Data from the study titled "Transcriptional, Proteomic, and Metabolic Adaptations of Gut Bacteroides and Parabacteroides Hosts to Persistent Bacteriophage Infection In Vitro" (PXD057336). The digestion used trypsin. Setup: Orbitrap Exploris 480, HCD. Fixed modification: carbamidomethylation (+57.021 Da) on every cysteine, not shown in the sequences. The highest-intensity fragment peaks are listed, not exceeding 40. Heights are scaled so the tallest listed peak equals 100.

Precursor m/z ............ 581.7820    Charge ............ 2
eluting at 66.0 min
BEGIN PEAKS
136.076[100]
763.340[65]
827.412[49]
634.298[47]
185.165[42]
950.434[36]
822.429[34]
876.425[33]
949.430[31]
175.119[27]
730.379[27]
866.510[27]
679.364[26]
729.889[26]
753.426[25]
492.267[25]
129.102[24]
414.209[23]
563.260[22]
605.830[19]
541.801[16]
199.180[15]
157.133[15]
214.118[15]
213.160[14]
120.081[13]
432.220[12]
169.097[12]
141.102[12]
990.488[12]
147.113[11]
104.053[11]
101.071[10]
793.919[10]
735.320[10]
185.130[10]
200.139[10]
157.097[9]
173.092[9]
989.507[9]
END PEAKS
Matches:
- ATYPAYFMAK: fairly confident, 90%
Molecular formula: C56H79N11O14S; Precursor error: -2.9 ppm; Intensity explained: 27%; Backbone bonds with an ion: 3 of 9; From protein: Phosphoglucosamine mutase (glmM, A0A414LFX6); Residues: 372-381
Peak identities: y1 at 147.11 | y7 at 827.41 | y7^2 at 414.21 | b2 at 173.09 | y1-H2O at 129.10 | y2-H2O at 200.14 | imm. M at 104.05 | imm. F at 120.08 | imm. Y at 136.08
Probably mixed in: APAKVQSALLEAMQER, 3+, precursor 581.32. Ions: b2 at 169.10 | y1 at 175.12 | y3 at 432.22 | y4 at 563.26 | y5 at 634.30 | b8 at 753.43 | y6 at 763.34 | b9 at 866.51 | y7 at 876.43 | y8 at 989.51